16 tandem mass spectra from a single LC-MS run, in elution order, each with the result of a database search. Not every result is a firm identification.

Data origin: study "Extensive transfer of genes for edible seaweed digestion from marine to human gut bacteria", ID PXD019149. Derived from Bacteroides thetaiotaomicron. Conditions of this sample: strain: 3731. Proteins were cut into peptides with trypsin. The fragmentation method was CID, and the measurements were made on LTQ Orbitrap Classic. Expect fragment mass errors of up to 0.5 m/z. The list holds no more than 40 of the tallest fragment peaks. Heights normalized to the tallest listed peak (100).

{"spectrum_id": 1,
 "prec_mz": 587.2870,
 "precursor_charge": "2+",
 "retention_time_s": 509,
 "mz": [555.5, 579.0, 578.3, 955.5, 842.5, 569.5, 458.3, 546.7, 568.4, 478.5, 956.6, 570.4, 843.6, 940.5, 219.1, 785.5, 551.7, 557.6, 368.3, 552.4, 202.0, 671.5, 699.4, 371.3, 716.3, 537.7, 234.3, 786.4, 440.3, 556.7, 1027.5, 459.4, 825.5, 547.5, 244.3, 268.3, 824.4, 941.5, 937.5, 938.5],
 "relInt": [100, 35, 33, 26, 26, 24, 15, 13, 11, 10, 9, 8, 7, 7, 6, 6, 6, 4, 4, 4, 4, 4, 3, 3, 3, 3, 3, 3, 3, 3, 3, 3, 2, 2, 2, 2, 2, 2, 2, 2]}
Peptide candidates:
1. AM(ox)IGNNVSHSK, probability 99%
Protein: Large ribosomal subunit protein bL28 (rpmB, Q8A999)
Neutral mass: 1172.559 Da
Order taken from the database: G4-N5, N6-V7, S8-H9
Peak annotations: 578.3 (parent-H2O 2+) | 955.5 (y9) | 842.5 (y8) | 458.3 (y4) | 478.5 (y9 2+) | 956.6 (y9 13C) | 843.6 (y8 13C) | 940.5 (b9) | 219.1 (b2) | 551.7 (y10 2+) | 671.5 (y6) | 699.4 (b7-NH3) | 716.3 (b7) | 234.3 (y2) | 440.3 (y4-H2O) | 1027.5 (b10) | 459.4 (y4 13C) | 825.5 (y8-NH3) | 824.4 (y8-H2O) | 941.5 (b9 13C) | 937.5 (y9-H2O)

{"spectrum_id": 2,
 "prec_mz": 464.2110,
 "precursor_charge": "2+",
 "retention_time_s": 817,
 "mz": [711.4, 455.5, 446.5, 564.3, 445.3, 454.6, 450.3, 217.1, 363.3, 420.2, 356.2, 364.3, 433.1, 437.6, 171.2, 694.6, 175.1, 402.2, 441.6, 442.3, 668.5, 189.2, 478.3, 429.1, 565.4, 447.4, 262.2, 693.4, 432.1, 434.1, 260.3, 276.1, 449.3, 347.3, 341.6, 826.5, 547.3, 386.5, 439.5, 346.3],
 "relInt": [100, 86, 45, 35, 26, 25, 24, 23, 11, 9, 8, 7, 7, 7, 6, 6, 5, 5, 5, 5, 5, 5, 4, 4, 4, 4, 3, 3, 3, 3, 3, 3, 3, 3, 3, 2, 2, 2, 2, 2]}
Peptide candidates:
1. TDFNSSTR, probability 99%
Neutral mass: 926.407 Da
Order taken from the database: none
Peak annotations: 711.4 (y6) | 455.5 (parent-H2O 2+) | 564.3 (y5) | 450.3 (y4) | 217.1 (b2) | 363.3 (y3) | 356.2 (y6 2+) | 175.1 (y1) | 189.2 (a2) | 478.3 (b4) | 693.4 (y6-H2O) | 276.1 (y2) | 826.5 (y7)

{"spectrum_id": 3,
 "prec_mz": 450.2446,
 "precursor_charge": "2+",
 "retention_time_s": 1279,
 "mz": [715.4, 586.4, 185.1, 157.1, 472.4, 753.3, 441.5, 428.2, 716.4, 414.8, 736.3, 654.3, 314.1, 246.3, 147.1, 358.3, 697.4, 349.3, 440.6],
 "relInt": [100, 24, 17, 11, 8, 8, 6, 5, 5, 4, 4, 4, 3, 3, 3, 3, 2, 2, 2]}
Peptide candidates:
1. ALENPEVK, probability 99%
Protein: Bacterodales T6SS protein TssB (ERS852511_03992, A0A174SYS8)
Neutral mass: 898.475 Da
Order taken from the database: P5-E6
Peak annotations: 715.4 (y6) | 586.4 (y5) | 185.1 (b2) | 157.1 (a2) | 472.4 (y4) | 753.3 (b7) | 428.2 (b4) | 716.4 (y6 13C) | 414.8 (y7 2+) | 736.3 (b7-NH3) | 654.3 (b6) | 314.1 (b3) | 246.3 (y2) | 147.1 (y1) | 697.4 (y6-H2O)

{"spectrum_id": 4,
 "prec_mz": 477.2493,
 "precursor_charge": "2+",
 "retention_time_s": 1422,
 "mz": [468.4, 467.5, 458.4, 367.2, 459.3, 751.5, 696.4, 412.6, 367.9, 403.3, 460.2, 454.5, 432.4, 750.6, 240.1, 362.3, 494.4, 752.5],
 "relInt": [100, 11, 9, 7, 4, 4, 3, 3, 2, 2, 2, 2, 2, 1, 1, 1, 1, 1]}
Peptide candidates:
1. EKSDFLSK, probability 90%
Protein: Bacterodales T6SS protein TssB (ERS852511_03992, A0A174SYS8)
Neutral mass: 952.484 Da
Order taken from the database: E1-K2, S3-K8
Peak annotations: 468.4 (parent-H2O 2+) | 696.4 (y6)

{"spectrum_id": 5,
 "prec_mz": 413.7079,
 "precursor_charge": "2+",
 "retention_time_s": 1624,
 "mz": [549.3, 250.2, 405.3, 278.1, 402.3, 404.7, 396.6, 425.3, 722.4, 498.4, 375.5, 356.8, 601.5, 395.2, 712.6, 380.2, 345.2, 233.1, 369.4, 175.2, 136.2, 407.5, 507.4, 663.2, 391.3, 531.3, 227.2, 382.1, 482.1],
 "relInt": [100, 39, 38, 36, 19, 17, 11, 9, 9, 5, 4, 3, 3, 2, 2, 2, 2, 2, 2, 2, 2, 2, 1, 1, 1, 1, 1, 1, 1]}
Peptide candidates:
1. NYFGPTK, probability 95%
Neutral mass: 825.401 Da
Order taken from the database: P5-K7
Peak annotations: 549.3 (y5) | 250.2 (a2) | 278.1 (b2) | 402.3 (y4) | 404.7 (parent-H2O 2+) | 425.3 (b3) | 356.8 (y6 2+) | 712.6 (y6) | 345.2 (y3)

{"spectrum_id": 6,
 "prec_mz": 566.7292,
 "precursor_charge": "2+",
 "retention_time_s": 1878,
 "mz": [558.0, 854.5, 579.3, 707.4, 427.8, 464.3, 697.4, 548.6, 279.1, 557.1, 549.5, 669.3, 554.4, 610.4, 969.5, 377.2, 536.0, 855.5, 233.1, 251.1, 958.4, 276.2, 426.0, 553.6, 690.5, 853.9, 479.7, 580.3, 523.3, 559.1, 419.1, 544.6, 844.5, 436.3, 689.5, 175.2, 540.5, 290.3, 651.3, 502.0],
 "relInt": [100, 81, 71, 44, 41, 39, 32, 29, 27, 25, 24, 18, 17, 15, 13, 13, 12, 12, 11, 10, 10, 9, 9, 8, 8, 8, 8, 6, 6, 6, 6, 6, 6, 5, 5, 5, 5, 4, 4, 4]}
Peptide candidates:
1. YDFQDSSDR, probability 99%
Protein: Tail fiber domain-containing protein (GAN91_03070, A0A1G1U954)
Neutral mass: 1131.444 Da
Order taken from the database: S7-D8
Peak annotations: 558.0 (parent-H2O 2+) | 854.5 (y7) | 579.3 (y5) | 707.4 (y6) | 427.8 (y7 2+) | 464.3 (y4) | 279.1 (b2) | 669.3 (b5) | 554.4 (b4) | 969.5 (y8) | 377.2 (y3) | 855.5 (y7 13C) | 251.1 (a2) | 958.4 (b8) | 690.5 (y6-NH3) | 580.3 (y5 13C) | 689.5 (y6-H2O) | 175.2 (y1) | 651.3 (b5-H2O)

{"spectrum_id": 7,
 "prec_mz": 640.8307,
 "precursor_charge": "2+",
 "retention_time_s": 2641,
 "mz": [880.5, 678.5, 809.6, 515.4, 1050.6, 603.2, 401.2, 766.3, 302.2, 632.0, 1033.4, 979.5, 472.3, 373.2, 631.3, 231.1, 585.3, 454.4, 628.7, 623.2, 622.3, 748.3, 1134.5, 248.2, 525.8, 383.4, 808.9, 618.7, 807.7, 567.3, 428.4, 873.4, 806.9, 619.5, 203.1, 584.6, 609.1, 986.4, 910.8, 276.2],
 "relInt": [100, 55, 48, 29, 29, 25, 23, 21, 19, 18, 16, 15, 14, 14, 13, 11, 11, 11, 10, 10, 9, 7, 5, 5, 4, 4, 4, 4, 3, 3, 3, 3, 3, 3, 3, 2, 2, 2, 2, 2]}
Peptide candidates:
1. TEAVAMYPGITK, probability 99%
Protein: Small ribosomal subunit protein bS20 (rpsT, A0A139KS87)
Neutral mass: 1279.647 Da
Order taken from the database: T1-E2, P8-I10
Peak annotations: 880.5 (y8) | 678.5 (y6) | 809.6 (y7) | 515.4 (y5) | 1050.6 (y10) | 603.2 (b6) | 401.2 (b4) | 766.3 (b7) | 302.2 (b3) | 632.0 (parent-H2O 2+) | 1033.4 (b10) | 979.5 (y9) | 472.3 (b5) | 373.2 (a4) | 231.1 (b2) | 585.3 (b6-H2O) | 454.4 (b5-H2O) | 748.3 (b7-H2O) | 1134.5 (b11) | 248.2 (y2) | 525.8 (y10 2+) | 383.4 (b4-H2O) | 203.1 (a2)

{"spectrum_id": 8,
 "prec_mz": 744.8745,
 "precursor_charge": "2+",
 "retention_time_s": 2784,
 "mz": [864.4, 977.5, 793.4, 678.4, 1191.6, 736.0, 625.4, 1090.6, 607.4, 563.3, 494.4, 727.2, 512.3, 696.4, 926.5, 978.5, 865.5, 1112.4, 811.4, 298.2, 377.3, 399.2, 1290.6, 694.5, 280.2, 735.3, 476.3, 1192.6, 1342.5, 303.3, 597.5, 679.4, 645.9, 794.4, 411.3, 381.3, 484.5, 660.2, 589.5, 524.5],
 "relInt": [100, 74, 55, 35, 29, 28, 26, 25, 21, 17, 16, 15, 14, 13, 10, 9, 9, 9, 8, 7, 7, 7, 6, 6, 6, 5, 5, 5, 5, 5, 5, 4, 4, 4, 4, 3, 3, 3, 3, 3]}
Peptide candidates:
1. TPVTLLADDGETEK, probability 99%
Neutral mass: 1487.734 Da
Order taken from the database: G10-E11, T12-E13
Peak annotations: 864.4 (y8) | 977.5 (y9) | 793.4 (y7) | 678.4 (y6) | 1191.6 (y11) | 736.0 (parent-H2O 2+) | 625.4 (b6) | 1090.6 (y10) | 607.4 (b6-H2O) | 563.3 (y5) | 494.4 (b5-H2O) | 512.3 (b5) | 696.4 (b7) | 926.5 (b9) | 978.5 (y9 13C) | 865.5 (y8 13C) | 1112.4 (b11) | 811.4 (b8) | 298.2 (b3) | 377.3 (y3) | 399.2 (b4) | 1290.6 (y12) | 694.5 (y13 2+) | 280.2 (b3-H2O) | 1192.6 (y11 13C) | 1342.5 (b13) | 597.5 (a6) | 679.4 (y6 13C) | 645.9 (y12 2+) | 794.4 (y7 13C) | 381.3 (b4-H2O) | 484.5 (a5) | 660.2 (y6-H2O)

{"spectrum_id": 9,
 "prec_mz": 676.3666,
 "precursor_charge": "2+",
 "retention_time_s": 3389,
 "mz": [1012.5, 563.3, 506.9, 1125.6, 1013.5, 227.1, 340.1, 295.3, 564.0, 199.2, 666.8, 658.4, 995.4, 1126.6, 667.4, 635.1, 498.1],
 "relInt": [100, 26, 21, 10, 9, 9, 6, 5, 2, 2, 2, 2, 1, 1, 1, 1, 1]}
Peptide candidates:
1. ILIPNGEFYASK, probability 60%
2. something unlisted, probability 40%
Neutral mass: 1350.719 Da
Peak annotations: 1012.5 (y9) | 563.3 (y10 2+) | 506.9 (y9 2+) | 1125.6 (y10) | 1013.5 (y9 13C) | 227.1 (b2) | 340.1 (b3) | 199.2 (a2) | 1126.6 (y10 13C)

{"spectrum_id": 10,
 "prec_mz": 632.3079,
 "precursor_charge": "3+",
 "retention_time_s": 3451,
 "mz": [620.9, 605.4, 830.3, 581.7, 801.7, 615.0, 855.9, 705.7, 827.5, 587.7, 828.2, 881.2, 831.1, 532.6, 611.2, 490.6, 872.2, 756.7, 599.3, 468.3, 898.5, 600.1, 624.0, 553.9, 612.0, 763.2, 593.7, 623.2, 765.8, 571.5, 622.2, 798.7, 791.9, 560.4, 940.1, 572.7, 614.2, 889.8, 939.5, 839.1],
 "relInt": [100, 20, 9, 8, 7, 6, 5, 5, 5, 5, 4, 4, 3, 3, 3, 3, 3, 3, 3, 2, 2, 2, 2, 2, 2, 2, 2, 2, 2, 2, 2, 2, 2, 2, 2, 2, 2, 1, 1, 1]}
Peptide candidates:
1. QIEDMLADKDKEIM(ox)TV, probability 95%
Protein: Ribosome-recycling factor (frr, Q8A5J0)
Neutral mass: 1893.902 Da
Order taken from the database: Q1-I2, E3-V16
Peak annotations: 830.3 (b14-H2O 2+ or b14-NH3 2+) | 827.5 (y14 2+) | 599.3 (b5-H2O)

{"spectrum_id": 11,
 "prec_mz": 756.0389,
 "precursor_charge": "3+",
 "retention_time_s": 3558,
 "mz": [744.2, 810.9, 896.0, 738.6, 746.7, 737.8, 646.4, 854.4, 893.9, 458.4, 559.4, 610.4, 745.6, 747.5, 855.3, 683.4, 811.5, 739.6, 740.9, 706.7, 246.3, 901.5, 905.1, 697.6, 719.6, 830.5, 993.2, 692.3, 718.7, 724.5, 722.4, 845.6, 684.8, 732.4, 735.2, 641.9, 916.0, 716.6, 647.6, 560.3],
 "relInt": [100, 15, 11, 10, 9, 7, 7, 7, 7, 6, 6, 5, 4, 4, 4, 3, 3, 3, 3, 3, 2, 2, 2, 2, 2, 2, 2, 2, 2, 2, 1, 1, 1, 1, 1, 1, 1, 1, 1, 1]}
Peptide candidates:
1. VDSYGSM(ox)VPISNVAALSTPDAR, probability 90%
Protein: Ribosome-recycling factor (frr, Q8A5J0)
Neutral mass: 2265.095 Da
Order taken from the database: V1-V8, P9-V13, A14-L16, P19-D20, A21-R22
Peak annotations: 810.9 (b16 2+) | 896.0 (b18-H2O 2+) | 738.6 (b7-H2O) | 646.4 (y6) | 854.4 (b17 2+) | 458.4 (y4) | 559.4 (y5) | 745.6 (b15-H2O 2+) | 683.4 (b13 2+) | 739.6 (b7-H2O 13C) | 706.7 (y14 2+) | 246.3 (y2) | 905.1 (b18 2+) | 697.6 (y14-H2O 2+) | 560.3 (y5 13C)

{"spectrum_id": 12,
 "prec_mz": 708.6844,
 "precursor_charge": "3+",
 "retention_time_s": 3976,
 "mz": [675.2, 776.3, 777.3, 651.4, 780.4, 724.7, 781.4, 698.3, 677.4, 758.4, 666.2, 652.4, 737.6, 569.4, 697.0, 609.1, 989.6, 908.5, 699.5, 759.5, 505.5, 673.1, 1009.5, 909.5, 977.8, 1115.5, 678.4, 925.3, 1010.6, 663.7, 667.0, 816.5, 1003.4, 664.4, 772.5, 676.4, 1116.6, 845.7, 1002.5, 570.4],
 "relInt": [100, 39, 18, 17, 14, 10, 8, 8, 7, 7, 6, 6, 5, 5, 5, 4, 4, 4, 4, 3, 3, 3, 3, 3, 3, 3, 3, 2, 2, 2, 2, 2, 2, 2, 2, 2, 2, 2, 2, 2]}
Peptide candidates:
1. VAYTELVPEITQEPDYEK, probability 99%
Protein: Thiol peroxidase (tpx, A0A0P0FKD8)
Neutral mass: 2123.031 Da
Order taken from the database: V1-L6, P8-I10, P14-E17
Peak annotations: 675.2 (y11 2+) | 776.3 (b7) | 777.3 (b7 13C) | 651.4 (y5) | 780.4 (y6) | 724.7 (y12 2+) | 781.4 (y6 13C) | 677.4 (b6) | 652.4 (y5 13C) | 737.6 (b13 2+) | 989.6 (b17 2+) | 908.5 (y7) | 1009.5 (y8) | 909.5 (y7 13C) | 678.4 (b6 13C) | 1010.6 (y8 13C)

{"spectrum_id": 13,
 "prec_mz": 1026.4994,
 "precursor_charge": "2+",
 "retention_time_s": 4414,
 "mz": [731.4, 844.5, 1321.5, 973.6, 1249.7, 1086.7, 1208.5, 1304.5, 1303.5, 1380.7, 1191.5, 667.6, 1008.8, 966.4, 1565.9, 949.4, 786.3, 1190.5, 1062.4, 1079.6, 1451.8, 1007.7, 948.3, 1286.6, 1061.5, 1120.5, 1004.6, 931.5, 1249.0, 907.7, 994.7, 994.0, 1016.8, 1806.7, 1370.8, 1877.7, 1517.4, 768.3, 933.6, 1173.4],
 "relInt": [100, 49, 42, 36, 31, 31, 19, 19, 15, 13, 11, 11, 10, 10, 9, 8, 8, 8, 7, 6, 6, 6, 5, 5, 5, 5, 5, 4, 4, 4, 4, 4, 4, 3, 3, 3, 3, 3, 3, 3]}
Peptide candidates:
1. DGNSINAMYLELPVM(ox)AAAR, probability 99%
Neutral mass: 2050.984 Da
Order taken from the database: D1-I5, P13-R19
Peak annotations: 731.4 (y7) | 844.5 (y8) | 1321.5 (b12) | 973.6 (y9) | 1249.7 (y11) | 1086.7 (y10) | 1208.5 (b11) | 1380.7 (y12) | 1191.5 (b11-NH3) | 966.4 (b9) | 1565.9 (y14) | 949.4 (b9-NH3) | 786.3 (b8-NH3) | 1190.5 (b11-H2O) | 1062.4 (b10-NH3) | 1079.6 (b10) | 1451.8 (y13) | 948.3 (b9-H2O) | 1061.5 (b10-H2O) | 931.5 (y17-H2O 2+)

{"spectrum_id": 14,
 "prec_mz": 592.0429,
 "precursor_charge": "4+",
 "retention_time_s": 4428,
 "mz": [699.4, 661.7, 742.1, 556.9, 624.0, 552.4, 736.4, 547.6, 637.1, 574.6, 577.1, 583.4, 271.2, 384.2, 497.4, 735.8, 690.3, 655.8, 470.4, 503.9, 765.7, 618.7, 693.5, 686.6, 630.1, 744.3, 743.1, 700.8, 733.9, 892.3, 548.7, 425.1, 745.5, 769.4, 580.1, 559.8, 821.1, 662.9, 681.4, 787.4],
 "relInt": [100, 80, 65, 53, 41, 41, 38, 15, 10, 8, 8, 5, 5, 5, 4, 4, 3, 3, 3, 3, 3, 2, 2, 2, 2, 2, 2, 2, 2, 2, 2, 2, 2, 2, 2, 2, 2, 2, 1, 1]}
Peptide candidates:
1. AAQLLNDMHVPFEMNALSAHR, probability 99%
Protein: N5-carboxyaminoimidazole ribonucleotide mutase (purE, A0A679HST8)
Neutral mass: 2364.142 Da
Order taken from the database: N6-H9, P11-A16, S18-R21
Peak annotations: 699.4 (y18 3+) | 661.7 (y17 3+) | 742.1 (y19 3+) | 624.0 (y16 3+) | 547.6 (b10 2+ or y14 3+) | 637.1 (y11 2+) | 583.4 (y5) | 271.2 (b3) | 384.2 (b4) | 497.4 (b5) | 470.4 (y4) | 686.6 (y12 2+)

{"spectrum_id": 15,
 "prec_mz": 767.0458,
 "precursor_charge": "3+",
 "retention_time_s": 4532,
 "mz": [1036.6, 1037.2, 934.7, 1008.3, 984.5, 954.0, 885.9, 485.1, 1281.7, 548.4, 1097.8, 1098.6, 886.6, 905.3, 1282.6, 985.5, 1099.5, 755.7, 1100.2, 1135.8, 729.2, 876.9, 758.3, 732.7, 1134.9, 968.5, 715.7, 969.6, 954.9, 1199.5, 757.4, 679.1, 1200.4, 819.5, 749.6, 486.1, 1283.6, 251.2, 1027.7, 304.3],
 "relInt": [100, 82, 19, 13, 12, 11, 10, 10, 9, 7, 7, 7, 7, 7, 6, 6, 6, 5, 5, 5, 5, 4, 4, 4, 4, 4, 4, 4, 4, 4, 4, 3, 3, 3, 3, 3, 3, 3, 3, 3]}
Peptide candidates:
1. NIGFDDSFIYDELALKPADR, probability 90%
Protein: Cytidine/deoxycytidylate deaminase (guaD, A0A0P0FBN9)
Neutral mass: 2298.116 Da
Order taken from the database: S7-R20
Peak annotations: 1036.6 (y18 2+) | 934.7 (y16 2+) | 1008.3 (y17 2+) | 729.2 (y19 3+) | 876.9 (y15 2+) | 819.5 (y14 2+)

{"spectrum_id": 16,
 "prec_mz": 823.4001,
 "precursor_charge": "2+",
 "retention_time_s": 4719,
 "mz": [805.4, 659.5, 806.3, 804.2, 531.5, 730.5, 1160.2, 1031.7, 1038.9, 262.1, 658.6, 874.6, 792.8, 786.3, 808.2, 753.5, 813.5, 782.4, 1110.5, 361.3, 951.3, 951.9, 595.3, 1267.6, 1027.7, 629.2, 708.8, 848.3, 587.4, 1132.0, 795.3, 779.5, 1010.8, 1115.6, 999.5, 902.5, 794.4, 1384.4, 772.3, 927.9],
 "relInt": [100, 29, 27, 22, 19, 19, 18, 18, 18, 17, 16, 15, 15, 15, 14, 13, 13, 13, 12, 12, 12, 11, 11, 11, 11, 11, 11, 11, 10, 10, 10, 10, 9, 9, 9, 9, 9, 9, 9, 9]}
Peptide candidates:
1. EQVEEEATAQGIVDK, probability 99%
Neutral mass: 1644.786 Da
Order taken from the database: E1-E5, A7-T8, G11-I12, D14-K15
Peak annotations: 659.5 (y6) | 531.5 (y5) | 730.5 (y7) | 1031.7 (y10) | 262.1 (y2) | 813.5 (y8-H2O) | 361.3 (y3) | 1267.6 (b12-H2O) | 587.4 (a5) | 1115.6 (b10) | 902.5 (y9)